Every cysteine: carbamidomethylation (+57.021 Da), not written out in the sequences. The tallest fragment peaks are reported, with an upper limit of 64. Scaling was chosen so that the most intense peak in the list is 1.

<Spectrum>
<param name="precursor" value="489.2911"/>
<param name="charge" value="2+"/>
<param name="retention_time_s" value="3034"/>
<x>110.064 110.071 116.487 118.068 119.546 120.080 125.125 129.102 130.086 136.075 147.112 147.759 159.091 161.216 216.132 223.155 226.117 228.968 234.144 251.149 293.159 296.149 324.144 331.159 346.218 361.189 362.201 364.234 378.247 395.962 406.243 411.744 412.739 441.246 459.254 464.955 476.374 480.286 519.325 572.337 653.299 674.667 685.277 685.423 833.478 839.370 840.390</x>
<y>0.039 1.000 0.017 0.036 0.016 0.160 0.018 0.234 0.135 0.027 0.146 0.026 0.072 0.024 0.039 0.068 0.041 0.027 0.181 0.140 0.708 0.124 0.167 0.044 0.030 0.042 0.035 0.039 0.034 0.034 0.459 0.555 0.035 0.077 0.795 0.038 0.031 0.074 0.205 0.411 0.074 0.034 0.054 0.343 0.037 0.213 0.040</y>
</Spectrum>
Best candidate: (ac)-LHLLPGASK, probability 99%
Mods: acetylation on the N-terminus | Error: -3.0 ppm | Observed mass: 976.568 Da
Assignments: H immonium = 110.071, y1-H2O = 129.102, y1-NH3 = 130.086, y1 = 147.112, y2-H2O = 216.132, int HL-CO = 223.155, int PGA = 226.117, y2 = 234.144, int HL = 251.149, b2 = 293.159, y4 = 362.201, int HLL = 364.234, a3 = 378.247, b3 = 406.243, y8++ = 411.744, y5-H2O = 441.246, y5 = 459.254, precursor-H2O++ = 480.286, b4 = 519.325, y6 = 572.337, y7 = 685.423

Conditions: The sample analysed here came from Homo sapiens. The proteins had been digested by trypsin. Fragmentation | HCD.